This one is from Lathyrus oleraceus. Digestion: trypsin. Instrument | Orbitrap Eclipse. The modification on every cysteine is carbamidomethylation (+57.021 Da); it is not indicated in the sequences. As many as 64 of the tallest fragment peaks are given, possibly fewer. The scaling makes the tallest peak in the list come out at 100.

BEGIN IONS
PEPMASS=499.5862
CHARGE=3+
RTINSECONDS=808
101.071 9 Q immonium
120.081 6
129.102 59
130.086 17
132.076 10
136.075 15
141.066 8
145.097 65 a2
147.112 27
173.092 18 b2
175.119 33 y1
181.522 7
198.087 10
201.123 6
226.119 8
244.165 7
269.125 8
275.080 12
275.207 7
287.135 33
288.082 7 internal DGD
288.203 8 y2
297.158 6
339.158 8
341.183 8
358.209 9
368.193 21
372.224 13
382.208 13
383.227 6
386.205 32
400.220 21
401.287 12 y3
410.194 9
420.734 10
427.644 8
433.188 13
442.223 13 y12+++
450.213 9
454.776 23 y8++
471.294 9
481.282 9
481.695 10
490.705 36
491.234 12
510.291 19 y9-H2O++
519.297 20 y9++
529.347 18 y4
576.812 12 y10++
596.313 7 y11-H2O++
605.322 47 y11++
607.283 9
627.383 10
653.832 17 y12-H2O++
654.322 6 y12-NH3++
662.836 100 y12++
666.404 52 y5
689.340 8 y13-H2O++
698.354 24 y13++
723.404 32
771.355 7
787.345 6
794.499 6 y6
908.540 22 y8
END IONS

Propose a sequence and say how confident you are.
TADGDEGGKHQIIR
Conf.: 99%